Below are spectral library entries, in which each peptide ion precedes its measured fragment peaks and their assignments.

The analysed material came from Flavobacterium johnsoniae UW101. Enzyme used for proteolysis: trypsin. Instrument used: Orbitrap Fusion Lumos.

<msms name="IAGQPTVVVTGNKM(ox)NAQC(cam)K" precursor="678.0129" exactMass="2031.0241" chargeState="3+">
<ions>
<Peak mz="157.13" int="0.730" ion="a2"/>
<Peak mz="171.11" int="0.089" ion="internal-PT-28"/>
<Peak mz="171.15" int="0.076"/>
<Peak mz="181.10" int="0.153" ion="internal-PT-18"/>
<Peak mz="182.28" int="0.061"/>
<Peak mz="185.13" int="1.000" ion="b2"/>
<Peak mz="186.09" int="0.215" ion="internal-GQ"/>
<Peak mz="199.11" int="0.151" ion="internal-PT"/>
<Peak mz="200.82" int="0.075"/>
<Peak mz="201.12" int="0.061" ion="internal-TV"/>
<Peak mz="204.13" int="0.096"/>
<Peak mz="214.15" int="0.064" ion="a3"/>
<Peak mz="242.15" int="0.162" ion="b3"/>
<Peak mz="257.12" int="0.186" ion="internal-AGQ"/>
<Peak mz="259.18" int="0.402"/>
<Peak mz="280.16" int="0.312" ion="internal-PTV-18"/>
<Peak mz="298.18" int="0.397" ion="internal-PTV"/>
<Peak mz="300.32" int="0.068"/>
<Peak mz="307.14" int="0.291" ion="y2"/>
<Peak mz="342.21" int="0.103" ion="a4"/>
<Peak mz="369.25" int="0.209"/>
<Peak mz="370.21" int="0.189" ion="b4"/>
<Peak mz="384.19" int="0.073" ion="internal-GQPT"/>
<Peak mz="397.24" int="0.436" ion="internal-PTVV"/>
<Peak mz="435.25" int="0.220"/>
<Peak mz="465.24" int="0.075"/>
<Peak mz="496.31" int="0.144" ion="internal-PTVVV"/>
<Peak mz="533.74" int="0.064" ion="y9^2+"/>
<Peak mz="554.95" int="0.089"/>
<Peak mz="569.36" int="0.075"/>
<Peak mz="591.63" int="0.073"/>
<Peak mz="602.30" int="0.075"/>
<Peak mz="620.28" int="0.084" ion="y5"/>
<Peak mz="633.80" int="0.101" ion="y11^2+"/>
<Peak mz="634.30" int="0.104" ion="y11^2+ isotope"/>
<Peak mz="683.33" int="0.157" ion="y12^2+"/>
<Peak mz="690.67" int="0.065"/>
<Peak mz="733.37" int="0.093"/>
<Peak mz="767.32" int="0.086" ion="y6"/>
<Peak mz="783.40" int="0.112" ion="y14^2+"/>
<Peak mz="799.92" int="0.501" ion="y15-64^2+"/>
<Peak mz="822.90" int="0.081" ion="y15-18^2+"/>
<Peak mz="823.40" int="0.177" ion="y15-17^2+"/>
<Peak mz="831.92" int="0.925" ion="y15^2+"/>
<Peak mz="860.50" int="0.073"/>
<Peak mz="892.96" int="0.091"/>
<Peak mz="895.41" int="0.096" ion="y7"/>
<Peak mz="924.46" int="0.164" ion="y17^2+"/>
<Peak mz="951.96" int="0.097"/>
<Peak mz="959.97" int="0.098" ion="y18^2+"/>
<Peak mz="960.48" int="0.200" ion="y18^2+ isotope"/>
<Peak mz="994.49" int="0.073"/>
<Peak mz="1002.47" int="0.183" ion="y9-64"/>
<Peak mz="1004.48" int="0.088"/>
<Peak mz="1066.47" int="0.291" ion="y9"/>
<Peak mz="1103.52" int="0.193" ion="y10-64"/>
<Peak mz="1113.55" int="0.115"/>
<Peak mz="1167.52" int="0.553" ion="y10"/>
<Peak mz="1185.57" int="0.088"/>
<Peak mz="1202.59" int="0.265" ion="y11-64"/>
<Peak mz="1266.59" int="0.417" ion="y11"/>
<Peak mz="1301.66" int="0.183" ion="y12-64"/>
<Peak mz="1365.66" int="0.249" ion="y12"/>
<Peak mz="1944.03" int="0.071"/>
</ions>
</msms>
How sure: firm